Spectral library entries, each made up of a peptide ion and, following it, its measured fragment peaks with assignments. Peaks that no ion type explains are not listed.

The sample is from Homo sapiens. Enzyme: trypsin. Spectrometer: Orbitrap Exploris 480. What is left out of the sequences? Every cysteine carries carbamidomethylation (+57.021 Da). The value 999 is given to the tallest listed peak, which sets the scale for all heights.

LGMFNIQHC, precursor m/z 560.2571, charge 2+
110.072 279 immonium H
120.081 999 immonium F
133.044 34 immonium C(cam)
143.118 106 a2
171.113 174 b2
179.049 117 y1
189.069 25 int GM
251.121 144 int MF-CO
262.120 237 int FN
266.125 51 int QH
279.117 32 int MF
298.096 68 y2-H2O
302.154 71 b3
316.108 611 y2
356.194 32 int NIQ
375.203 39 int FNI
427.142 250 y3-NH3
444.165 135 y3
493.252 50 int NIQH
546.238 38 b5-NH3
557.250 124 y4
671.297 357 y5
818.361 391 y6
949.402 92 y7
1006.422 322 y8
How sure: 99%

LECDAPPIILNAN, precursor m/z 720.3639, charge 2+
204.098 366 y2
243.134 174 b2
299.169 190 int LNA
301.117 220 y3-NH3
308.197 679 int PPI
318.141 238 y3
341.219 199 int ILN
347.102 296 int CDA
379.234 53 int APPI
387.097 189 int ECD-H2O
403.166 66 b3
405.108 69 int ECD
412.257 72 int ILNA
414.201 127 y4-NH3
421.281 745 int PPII
431.225 104 y4
476.144 75 int ECDA
527.283 72 y5-NH3
534.367 286 int PPIIL
571.218 48 b5-H2O
589.230 313 b5
648.408 250 int PPIILN
686.282 294 b6
783.331 144 b7
834.474 185 y8-NH3
851.499 442 y8
868.423 159 a8
896.422 999 b8
1009.503 335 b9
How sure: 99%